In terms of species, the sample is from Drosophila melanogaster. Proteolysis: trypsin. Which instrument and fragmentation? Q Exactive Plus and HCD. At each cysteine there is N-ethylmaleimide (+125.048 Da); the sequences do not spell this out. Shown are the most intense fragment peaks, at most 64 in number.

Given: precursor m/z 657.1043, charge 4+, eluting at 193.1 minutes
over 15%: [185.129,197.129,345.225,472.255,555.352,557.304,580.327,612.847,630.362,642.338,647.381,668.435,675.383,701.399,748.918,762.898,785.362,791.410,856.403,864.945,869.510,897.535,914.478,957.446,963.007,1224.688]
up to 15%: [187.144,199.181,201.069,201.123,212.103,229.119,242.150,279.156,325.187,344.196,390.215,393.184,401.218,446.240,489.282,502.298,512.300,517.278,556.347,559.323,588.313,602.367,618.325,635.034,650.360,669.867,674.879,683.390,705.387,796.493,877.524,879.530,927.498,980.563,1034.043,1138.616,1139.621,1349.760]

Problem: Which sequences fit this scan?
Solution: LAFGGIAAPVFGDANPFGGHKVNLQK
Est. probability: 99%
Alternative assignments: none in contention

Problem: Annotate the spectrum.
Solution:
  185.129 b2
  197.129 int(PV)
  212.103 int(NP)
  242.150 int(LQ)
  344.196 int(PVF)
  401.218 int(PVFG)
  446.240 b5
  502.298 y4
  559.323 b6
  602.367 a7
  612.847 y11^2+
  630.362 b7
  642.338 y18^3+
  669.867 y12^2+
  683.390 b8-H2O
  701.399 b8
  705.387 y13^2+
  762.898 y14^2+
  791.410 y15^2+
  864.945 y16^2+
  914.478 y17^2+
  963.007 y18^2+
  980.563 y9
  1034.043 y20^2+
  1224.688 y11